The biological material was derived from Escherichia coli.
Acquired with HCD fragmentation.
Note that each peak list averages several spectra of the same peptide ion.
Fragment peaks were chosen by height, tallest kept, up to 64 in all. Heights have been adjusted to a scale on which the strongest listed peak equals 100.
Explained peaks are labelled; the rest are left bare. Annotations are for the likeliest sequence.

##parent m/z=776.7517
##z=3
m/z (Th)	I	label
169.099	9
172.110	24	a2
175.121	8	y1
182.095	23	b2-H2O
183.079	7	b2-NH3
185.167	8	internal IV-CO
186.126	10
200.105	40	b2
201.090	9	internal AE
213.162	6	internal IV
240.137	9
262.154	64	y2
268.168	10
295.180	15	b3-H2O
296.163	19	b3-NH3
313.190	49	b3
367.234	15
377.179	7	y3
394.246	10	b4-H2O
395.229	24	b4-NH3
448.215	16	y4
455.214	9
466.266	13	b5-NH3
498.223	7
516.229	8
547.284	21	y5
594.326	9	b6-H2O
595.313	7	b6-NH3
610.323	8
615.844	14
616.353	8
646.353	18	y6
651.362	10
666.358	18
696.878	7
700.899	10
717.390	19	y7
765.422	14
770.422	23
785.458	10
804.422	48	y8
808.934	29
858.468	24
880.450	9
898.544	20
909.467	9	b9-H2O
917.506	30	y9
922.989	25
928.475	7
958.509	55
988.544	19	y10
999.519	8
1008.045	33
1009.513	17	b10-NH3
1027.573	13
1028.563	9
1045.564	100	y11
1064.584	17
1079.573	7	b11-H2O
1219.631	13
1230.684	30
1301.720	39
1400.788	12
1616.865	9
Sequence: QAIVAEVSEVAK(cm)GALSAVVADSR (secure)
Species: Escherichia coli